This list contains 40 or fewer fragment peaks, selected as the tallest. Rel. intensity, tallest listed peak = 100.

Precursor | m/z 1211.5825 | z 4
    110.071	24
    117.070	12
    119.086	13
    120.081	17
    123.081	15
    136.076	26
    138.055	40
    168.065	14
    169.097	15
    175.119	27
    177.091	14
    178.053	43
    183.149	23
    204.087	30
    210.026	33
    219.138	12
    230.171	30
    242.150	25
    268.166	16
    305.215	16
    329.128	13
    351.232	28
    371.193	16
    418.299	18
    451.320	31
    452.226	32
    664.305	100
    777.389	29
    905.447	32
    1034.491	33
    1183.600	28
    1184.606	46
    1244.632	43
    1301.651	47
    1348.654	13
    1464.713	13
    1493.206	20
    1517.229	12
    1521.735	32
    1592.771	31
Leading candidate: IQEVDAQM(ox)LRDIC(cam)SK(tmtpro)YFYDQC(cam)PAVAGYGPIEQLPDYNR
Match confidence: 90%
Theoretical neutral mass: 4842.3053 Da | Precursor mass error: -0.9 ppm | Matched intensity: 54% | Protein match: Cytochrome b-c1 complex subunit 1, mitochondrial (Uqcrc1, Q9CZ13) | Residues: 433-470 | Organism: Mus musculus | Measured neutral mass: 4842.301 Da | Residues the ladder does not order: I1-Q2, V4-D19, Q20-V24, P29-I30, P34-D35, Y36-N37
Assigned peaks:
F immonium	120.081
Y immonium	136.076
internal-PA	169.097
y1	175.119
b2	242.150
internal-PAV	268.166
tag ion	305.215
internal-C(cam)PA	329.128
b3	371.193
y3	452.226
y5	664.305
y6	777.389
y7	905.447
y8	1034.491
y10	1244.632
y11	1301.651
b19 2+	1348.654
y12	1464.713
y13	1521.735
y14	1592.771

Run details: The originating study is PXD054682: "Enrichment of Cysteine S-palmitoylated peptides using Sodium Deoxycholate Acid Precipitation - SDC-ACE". Organisms in this study: Acyrthosiphon pisum and Mus musculus. The sample: material: tissue membrane protein fraction (pooled TMT mix of six tissues); tmt channels: kidney, heart, brain, liver, brown adipose tissue, white adipose tissue (2 replicates each), tissue mixture; extract: SDC-ACE enriched de-palmitoylated peptides; method: TMTpro labelling, high pH RP fractionation, Orbitrap Exploris 480, HCD; fraction: high pH fraction 05. The peptides come from proteins digested with trypsin. Fragmentation was done with HCD.